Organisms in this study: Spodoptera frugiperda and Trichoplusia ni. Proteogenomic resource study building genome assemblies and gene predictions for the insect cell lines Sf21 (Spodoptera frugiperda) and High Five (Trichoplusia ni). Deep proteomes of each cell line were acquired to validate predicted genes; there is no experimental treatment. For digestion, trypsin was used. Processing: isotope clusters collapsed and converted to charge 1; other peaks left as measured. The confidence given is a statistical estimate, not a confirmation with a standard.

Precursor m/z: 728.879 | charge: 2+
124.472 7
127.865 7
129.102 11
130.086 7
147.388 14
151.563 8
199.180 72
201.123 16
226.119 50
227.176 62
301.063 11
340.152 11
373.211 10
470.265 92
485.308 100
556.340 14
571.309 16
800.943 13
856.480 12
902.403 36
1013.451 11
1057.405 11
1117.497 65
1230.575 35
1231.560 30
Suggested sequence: LIISQSEDTPPEK, probability 0.99
Formula: C63H105N15O24 | Bonds covered: 6 of 12 | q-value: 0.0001
Assignments: 373.211: y3; 470.265: y4; 571.309: y5; 902.403: y8; 1117.497: y10; 1230.575: y11; 227.176: b2; 129.102: y1-H2O; 130.086: y1-NH3; 1013.451: y9-NH3; 199.180: a2; 201.123: IS internal